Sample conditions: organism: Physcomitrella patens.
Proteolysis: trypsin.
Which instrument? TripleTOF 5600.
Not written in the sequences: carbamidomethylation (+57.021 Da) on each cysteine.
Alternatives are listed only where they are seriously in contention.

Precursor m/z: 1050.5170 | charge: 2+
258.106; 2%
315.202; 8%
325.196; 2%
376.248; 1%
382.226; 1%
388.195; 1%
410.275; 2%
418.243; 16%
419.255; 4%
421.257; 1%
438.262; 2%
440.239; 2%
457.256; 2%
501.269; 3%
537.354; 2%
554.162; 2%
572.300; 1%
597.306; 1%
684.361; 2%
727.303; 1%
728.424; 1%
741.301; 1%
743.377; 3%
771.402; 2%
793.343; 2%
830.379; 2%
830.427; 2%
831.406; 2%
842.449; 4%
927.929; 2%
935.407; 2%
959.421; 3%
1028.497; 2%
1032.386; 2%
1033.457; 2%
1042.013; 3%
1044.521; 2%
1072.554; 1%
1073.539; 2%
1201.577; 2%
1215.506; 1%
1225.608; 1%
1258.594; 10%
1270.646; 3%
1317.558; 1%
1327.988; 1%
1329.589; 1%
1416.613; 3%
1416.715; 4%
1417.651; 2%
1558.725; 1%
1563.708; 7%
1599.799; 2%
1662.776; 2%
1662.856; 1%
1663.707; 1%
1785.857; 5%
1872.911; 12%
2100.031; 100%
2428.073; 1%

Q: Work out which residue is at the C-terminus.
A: Lysine (K).

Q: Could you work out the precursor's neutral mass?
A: By the relation M = (m/z − 1.00728) × 2, M is 2099.019 Da.

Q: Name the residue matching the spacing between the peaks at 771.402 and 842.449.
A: Here the gap is 71.047, a match for alanine (A) with its residue mass of 71.037.

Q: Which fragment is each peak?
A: 315.202 (y3 +PAK), 501.269 (y5 +GE), 572.300 (y6 +A), 743.377 (y8 +GN), 1072.554 (y11 +LES), 1201.577 (y12 +E), 1258.594 (y13 +G), 1563.708 (y16 +M[+15.9949]SA), 1662.776 (y17 +V), 1872.911 (y19 +PI), 771.402 (b7), 842.449 (b8 +A), 1028.497 (b10 +GE), 1270.646 (b12 +LE), 1599.799 (b16), 1785.857 (b18 +GE), 1042.013 (precursor-NH3^2), 2100.031 (precursor)

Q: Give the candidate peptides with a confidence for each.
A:
1. INPIVM[+15.9949]SAGELESGNAGEPAK - 99%

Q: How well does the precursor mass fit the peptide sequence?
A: Compared with the calculated m/z (1050.5175), the error amounts to -0.5 ppm.

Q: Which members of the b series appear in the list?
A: b7, b8, b10, b12, b16 and b18.